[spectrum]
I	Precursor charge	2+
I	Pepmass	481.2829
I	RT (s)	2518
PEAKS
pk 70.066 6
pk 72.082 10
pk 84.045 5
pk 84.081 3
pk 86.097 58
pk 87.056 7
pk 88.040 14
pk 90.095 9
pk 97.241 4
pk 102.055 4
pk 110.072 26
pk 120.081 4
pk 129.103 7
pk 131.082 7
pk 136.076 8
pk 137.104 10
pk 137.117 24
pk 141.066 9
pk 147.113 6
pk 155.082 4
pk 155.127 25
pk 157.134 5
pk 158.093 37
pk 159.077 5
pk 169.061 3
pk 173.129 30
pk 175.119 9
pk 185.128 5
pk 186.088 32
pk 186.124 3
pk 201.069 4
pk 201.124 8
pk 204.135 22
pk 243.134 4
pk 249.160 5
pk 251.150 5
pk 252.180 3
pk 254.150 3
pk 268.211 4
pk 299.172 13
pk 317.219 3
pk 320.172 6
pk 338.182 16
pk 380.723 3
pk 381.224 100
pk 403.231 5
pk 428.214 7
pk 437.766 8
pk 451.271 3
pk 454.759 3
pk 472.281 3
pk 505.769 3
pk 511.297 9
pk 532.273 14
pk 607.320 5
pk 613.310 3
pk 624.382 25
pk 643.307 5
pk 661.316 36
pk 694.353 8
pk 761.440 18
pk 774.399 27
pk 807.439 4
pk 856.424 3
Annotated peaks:
Imm-E-H2O: 84.045
Imm-L/I: 86.097
Imm-N: 87.056
Imm-E: 102.055
Imm-H: 110.072
y1-H2O+: 137.117
y1+: 155.127
a2+: 173.129
b2+: 201.124
int LE: 243.134
int LH: 251.150
y2+: 268.211
b3-H2O+: 320.172
b3+: 338.182
y6++: 381.224
y7++: 437.766
b4+: 451.271
precursor-H2O++: 472.281
y4+: 511.297
y5+: 624.382
b6+: 694.353
y6+: 761.440
b7+: 807.439
Ranked matches:
* SLHLENIK[Label:13C(6)15N(2)] 99%
Modified residues: a heavy SILAC label on K8
Theoretical neutral mass: 960.5484 Da
Precursor mass error: +3.0 ppm
Explained intensity: 52%
Order taken from the database: E5-N6

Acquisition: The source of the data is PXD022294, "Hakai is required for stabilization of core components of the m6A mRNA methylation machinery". The origin of the sample is Drosophila melanogaster. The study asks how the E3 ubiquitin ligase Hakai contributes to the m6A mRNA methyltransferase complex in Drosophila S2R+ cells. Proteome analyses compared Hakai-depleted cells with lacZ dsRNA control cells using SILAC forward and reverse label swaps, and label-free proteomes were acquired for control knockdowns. Proteolysis: trypsin. These are HCD spectra acquired on Q Exactive Plus.